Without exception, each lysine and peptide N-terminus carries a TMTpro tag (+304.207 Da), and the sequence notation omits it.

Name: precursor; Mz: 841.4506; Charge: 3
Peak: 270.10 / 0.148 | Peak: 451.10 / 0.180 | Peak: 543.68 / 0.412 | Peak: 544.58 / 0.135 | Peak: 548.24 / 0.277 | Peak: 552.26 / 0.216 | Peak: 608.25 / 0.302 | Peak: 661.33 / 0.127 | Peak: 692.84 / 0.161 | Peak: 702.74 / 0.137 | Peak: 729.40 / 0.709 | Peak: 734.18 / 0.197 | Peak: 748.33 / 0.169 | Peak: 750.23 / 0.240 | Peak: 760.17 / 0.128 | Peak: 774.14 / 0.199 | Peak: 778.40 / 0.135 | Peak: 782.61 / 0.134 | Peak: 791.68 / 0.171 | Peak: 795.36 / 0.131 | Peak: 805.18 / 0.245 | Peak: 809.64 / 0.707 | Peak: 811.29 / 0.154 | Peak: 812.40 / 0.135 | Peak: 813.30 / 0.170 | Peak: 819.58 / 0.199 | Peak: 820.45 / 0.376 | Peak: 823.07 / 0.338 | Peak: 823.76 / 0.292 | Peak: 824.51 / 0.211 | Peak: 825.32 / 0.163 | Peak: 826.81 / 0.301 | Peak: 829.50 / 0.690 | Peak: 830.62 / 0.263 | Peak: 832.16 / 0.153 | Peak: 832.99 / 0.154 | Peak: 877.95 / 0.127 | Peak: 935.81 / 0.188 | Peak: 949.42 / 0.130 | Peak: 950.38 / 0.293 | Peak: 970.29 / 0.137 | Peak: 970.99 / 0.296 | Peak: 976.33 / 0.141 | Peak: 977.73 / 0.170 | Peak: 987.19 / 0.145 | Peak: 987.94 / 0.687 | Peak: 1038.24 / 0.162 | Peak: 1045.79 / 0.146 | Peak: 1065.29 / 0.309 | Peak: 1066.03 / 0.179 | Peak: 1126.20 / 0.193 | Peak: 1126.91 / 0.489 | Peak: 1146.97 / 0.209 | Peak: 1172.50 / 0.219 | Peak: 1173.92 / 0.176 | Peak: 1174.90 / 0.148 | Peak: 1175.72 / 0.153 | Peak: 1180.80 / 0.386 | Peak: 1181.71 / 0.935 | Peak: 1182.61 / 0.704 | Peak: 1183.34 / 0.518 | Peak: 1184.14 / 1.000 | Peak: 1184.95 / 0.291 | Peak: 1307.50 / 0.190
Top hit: QDTVW(+15.99)DIEEVPRPEGK
Chance of being right: 75%
Not ruled out: something else [25%]
Measured neutral mass: 2521.330 Da
Ions assigned: 729.40 -> y10++; 987.94 -> y14++; 543.68 -> y7++; 1065.29 -> b6+; 608.25 -> y8++; 950.38 -> b5+; 548.24 -> b2+; 734.18 -> y4+; 1307.50 -> b8+; 451.10 -> y1+; 748.33 -> b4+; 1045.79 -> y15++

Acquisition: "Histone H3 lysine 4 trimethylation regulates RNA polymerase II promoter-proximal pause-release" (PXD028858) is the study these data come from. Sampled organism(s): Mus musculus. Sample details: strain: E14 embryonic stem cells, DPY30-mAID; material: cells; extract: immunoprecipitate; mixed conditions: vehicle (DMSO) 0 h and auxin 8 h; anti-RNA polymerase II and IgG control pull-downs. Protease: trypsin. Instrument = Orbitrap Fusion Lumos; fragmentation = CID. Low-resolution MS/MS; allow 0.5 m/z on fragment masses.